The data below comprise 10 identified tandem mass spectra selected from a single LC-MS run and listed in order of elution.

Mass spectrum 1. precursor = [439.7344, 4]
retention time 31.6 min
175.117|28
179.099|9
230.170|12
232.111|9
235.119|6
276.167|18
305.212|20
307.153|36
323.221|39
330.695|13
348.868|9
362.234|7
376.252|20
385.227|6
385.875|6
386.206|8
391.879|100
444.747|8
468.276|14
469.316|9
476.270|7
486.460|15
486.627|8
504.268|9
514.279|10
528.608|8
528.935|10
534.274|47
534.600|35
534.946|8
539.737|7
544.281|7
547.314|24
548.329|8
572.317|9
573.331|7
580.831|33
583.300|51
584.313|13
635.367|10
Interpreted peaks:
y1	175.117
y2	276.167
y4	504.268
y5^2+	330.695
y7^2+	444.747
y8^3+	348.868
y9^3+	391.879
b1	468.276
b2	583.300
y8-17^2+	514.279
cleaved tag	305.212
Matches:
1. (tmtpro)-YDERIDRVETR	very high, 99%
Calculated mass: 1754.9236 Da | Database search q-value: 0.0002 | Residues the ladder does not order: I5-D6, V8-E9

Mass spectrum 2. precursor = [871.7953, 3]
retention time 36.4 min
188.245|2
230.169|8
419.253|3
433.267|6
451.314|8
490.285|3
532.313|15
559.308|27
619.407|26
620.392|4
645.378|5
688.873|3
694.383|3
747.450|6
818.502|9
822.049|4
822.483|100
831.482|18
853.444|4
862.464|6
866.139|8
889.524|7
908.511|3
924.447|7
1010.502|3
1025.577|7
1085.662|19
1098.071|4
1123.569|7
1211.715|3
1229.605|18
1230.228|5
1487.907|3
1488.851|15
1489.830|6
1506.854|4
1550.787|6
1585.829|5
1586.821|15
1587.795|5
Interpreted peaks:
y1	451.314
y6	1010.502
y7	1123.569
y11	1550.787
y14^2+	1098.071
b1	419.253
b4^2+	532.313
b6^2+	645.378
b7^2+	688.873
b9-17	1586.821
prec-17^3+	866.139
Matches:
1. (tmtpro)-NPK(tmtpro)DPESNINSDNEK(tmtpro)	high, 90%
Calculated mass: 2612.3864 Da | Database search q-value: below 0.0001 | From protein: ATP-dependent DNA/RNA helicase DHX36 (DHX36, Q9H2U1) | Organism: Homo sapiens | Residues the ladder does not order: P2-D4, P5-E6, N10-E14

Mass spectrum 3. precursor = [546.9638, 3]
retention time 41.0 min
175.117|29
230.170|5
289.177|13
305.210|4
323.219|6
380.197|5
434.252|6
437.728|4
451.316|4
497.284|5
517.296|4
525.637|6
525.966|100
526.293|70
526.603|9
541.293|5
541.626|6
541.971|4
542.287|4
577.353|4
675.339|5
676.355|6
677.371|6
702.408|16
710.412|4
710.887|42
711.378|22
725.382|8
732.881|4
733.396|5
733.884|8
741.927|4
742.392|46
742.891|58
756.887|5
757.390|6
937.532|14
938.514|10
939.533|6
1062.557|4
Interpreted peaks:
y1	175.117
y4	577.353
y4^2+	289.177
b1	434.252
b3	676.355
b10^2+	732.881
y5-17	675.339
prec-17^3+	541.293
cleaved tag	305.210
prec-17^3+ iso1	541.626
Matches:
1. (tmtpro)-ENQTAVDVFRR	high, 90%
Calculated mass: 1637.8810 Da | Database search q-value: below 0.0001 | Residues the ladder does not order: N2-Q3, T4-D7, V8-R10

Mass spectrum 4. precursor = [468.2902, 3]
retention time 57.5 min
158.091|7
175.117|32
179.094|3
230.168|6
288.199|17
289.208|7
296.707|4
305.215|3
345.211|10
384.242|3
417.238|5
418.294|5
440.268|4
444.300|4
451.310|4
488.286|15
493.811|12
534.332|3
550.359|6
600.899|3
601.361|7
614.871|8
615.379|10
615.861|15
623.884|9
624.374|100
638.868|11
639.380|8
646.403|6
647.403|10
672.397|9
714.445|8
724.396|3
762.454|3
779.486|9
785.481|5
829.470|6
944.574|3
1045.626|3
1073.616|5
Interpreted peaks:
y1	175.117
y3	417.238
y4	488.286
y5	601.361
y6	714.445
y7	829.470
b1	418.294
b3^2+	345.211
b6^2+	493.811
b7^2+	550.359
b8^2+	614.871
y1-17	158.091
b3-17	672.397
b4-17	785.481
Matches:
1. (tmtpro)-IRDLIAIER	very high, 99%
Calculated mass: 1401.8628 Da | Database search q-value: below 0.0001 | Residues the ladder does not order: none

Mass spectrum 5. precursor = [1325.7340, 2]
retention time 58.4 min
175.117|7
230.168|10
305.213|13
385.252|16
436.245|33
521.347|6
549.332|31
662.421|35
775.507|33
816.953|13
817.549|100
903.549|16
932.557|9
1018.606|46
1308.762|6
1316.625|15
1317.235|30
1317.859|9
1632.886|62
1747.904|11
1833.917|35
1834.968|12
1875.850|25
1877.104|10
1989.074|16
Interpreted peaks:
y1	175.117
y3	385.252
y4	817.549
y12	1632.886
y12^2+	816.953
y13	1747.904
y15	1989.074
b1	436.245
b2	549.332
b3	662.421
b4	775.507
b5	903.549
b14	1833.917
a2	521.347
prec-17^2+	1317.235
cleaved tag	305.213
Matches:
1. (tmtpro)-MILIQDGSQNTNVDK(tmtpro)PLR	high, 90%
Calculated mass: 2649.4769 Da | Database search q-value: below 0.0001 | Residues the ladder does not order: G7-D14, P16-L17

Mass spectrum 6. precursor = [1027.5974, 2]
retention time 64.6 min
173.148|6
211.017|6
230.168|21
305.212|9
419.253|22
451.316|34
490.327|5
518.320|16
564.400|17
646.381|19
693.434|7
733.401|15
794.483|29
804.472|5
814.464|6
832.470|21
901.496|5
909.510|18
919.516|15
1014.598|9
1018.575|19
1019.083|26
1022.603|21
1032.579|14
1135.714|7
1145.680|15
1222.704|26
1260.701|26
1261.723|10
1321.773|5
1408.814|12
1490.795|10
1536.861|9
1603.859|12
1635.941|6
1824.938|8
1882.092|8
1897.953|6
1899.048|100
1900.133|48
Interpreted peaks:
y1	451.316
y2	564.400
y3	693.434
y4	794.483
y5	909.510
y6	1022.603
y8	1222.704
y9	1321.773
y10	1408.814
y11	1536.861
y12	1635.941
b1	419.253
b2	518.320
b3	646.381
b4	733.401
b5	832.470
b6	919.516
b7	1032.579
b8	1145.680
b9	1260.701
b11	1490.795
b12	1603.859
b5-18	814.464
b6-18	901.496
b7-18	1014.598
a2	490.327
prec-18^2+	1018.575
prec-17^2+	1019.083
cleaved tag	305.212
Matches:
1. (tmtpro)-NVQSVSIIDTELK(tmtpro)	very high, 99%
Calculated mass: 2053.1916 Da | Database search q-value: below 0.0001 | From protein: Pachytene checkpoint protein 2 homolog (TRIP13, Q15645) | Organism: Homo sapiens | Residues the ladder does not order: none

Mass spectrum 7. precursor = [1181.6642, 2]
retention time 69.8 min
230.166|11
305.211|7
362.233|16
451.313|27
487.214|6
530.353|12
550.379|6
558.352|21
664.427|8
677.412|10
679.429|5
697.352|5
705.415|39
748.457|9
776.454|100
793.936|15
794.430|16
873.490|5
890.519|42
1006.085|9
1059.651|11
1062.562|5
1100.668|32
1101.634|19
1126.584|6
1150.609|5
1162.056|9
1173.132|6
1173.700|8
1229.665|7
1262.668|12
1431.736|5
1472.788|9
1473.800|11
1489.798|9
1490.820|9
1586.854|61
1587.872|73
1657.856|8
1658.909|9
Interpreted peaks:
y1	451.313
y2	550.379
y3	664.427
y5	890.519
y7	1100.668
y10	1489.798
y11	1586.854
y11^2+	793.936
b1	362.233
b3	558.352
b4	705.415
b5	776.454
b9	1262.668
b11	1472.788
y5-17	873.490
a3	530.353
a5	748.457
prec-17^2+	1173.132
internal PPYE	487.214
internal PPYEPL	697.352
cleaved tag	305.211
b11 iso1	1473.800
Matches:
1. (tmtpro)-GPVFAPPYEPLPENVK(tmtpro)	very high, 99%
Calculated mass: 2361.3230 Da | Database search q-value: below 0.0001 | Residues the ladder does not order: P2-V3, P7-E9, P10-L11, P12-E13

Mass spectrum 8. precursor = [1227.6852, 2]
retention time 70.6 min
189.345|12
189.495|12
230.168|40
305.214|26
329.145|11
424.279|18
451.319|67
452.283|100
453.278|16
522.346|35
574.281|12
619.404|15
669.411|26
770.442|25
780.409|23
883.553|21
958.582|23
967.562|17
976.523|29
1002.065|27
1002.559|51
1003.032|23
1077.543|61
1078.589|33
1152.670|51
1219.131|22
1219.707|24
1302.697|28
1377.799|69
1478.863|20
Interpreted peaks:
y1	451.319
y5	883.553
y10	1377.799
y11	1478.863
y17^2+	1002.065
b1	452.283
b5	780.409
b10	1302.697
internal PSSG	329.145
cleaved tag	305.214
y17^2+ iso1	1002.559
Matches:
1. (tmtpro)-FPSSGPVTPQPTALTFAK(tmtpro)	high, 90%
Calculated mass: 2453.3815 Da | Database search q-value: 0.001 | From protein: Lipid droplet-regulating VLDL assembly factor AUP1 (AUP1, Q9Y679) | Organism: Homo sapiens | Residues the ladder does not order: P2-G5, P6-V7, P9-Q10, P11-A13, L14-A17

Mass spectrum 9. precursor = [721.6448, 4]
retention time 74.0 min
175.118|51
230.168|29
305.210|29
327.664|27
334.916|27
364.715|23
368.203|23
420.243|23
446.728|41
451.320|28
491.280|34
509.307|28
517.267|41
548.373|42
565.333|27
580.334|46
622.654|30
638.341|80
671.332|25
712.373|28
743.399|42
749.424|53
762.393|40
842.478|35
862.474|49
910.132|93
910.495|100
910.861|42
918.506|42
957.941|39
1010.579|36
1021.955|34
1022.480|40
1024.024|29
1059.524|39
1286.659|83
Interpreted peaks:
y1	175.118
y7^2+	446.728
y13^2+	918.506
y15^2+	1010.579
y17^3+	749.424
b1	420.243
b2	491.280
b3	638.341
Matches:
1. (tmtpro)-DAFPEAIIVK(tmtpro)PSDIFGREDR	high, 90%
Calculated mass: 2882.5787 Da | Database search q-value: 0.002 | From protein: NADH dehydrogenase [ubiquinone] 1 alpha subcomplex subunit 9, mitochondrial (NDUFA9, Q16795) | Organism: Homo sapiens | Residues the ladder does not order: P4-E5, A6-I7, I8-D13, I14-D19

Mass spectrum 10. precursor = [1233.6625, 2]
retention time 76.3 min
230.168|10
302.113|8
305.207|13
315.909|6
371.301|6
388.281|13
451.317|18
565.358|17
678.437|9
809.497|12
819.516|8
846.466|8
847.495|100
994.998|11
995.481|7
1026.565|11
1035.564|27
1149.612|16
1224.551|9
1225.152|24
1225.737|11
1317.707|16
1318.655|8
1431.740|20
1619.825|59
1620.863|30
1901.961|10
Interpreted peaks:
y1	451.317
y2	565.358
y3	678.437
y6	1035.564
y7	1149.612
y11	1619.825
y12^2+	1026.565
b2	302.113
b4	847.495
b8	1317.707
b9	1431.740
b13	1901.961
prec-17^2+	1225.152
Matches:
1. (ac)-MQLK(tmtpro)PMEINPEMLNK(tmtpro)	very high, 99%
Calculated mass: 2465.3341 Da | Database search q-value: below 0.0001 | Residues the ladder does not order: M1-Q2, P5-I8, P10-M12

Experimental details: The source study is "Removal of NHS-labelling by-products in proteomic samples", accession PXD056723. The study's record names Homo sapiens and Bos taurus. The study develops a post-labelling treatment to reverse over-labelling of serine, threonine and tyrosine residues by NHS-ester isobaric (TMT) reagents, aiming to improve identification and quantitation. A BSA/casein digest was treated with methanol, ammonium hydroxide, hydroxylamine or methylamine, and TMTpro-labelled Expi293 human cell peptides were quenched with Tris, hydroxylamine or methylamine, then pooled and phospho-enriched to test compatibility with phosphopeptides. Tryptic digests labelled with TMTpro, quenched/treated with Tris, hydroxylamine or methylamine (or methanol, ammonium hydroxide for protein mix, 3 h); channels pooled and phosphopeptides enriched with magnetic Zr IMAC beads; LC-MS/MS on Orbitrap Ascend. Conditions of this sample: strain: Expi293; material: cell line tryptic peptides; treatment: Tris quench. Peptides were produced with trypsin as the protease. Spectra from Orbitrap Ascend, fragmentation method HCD.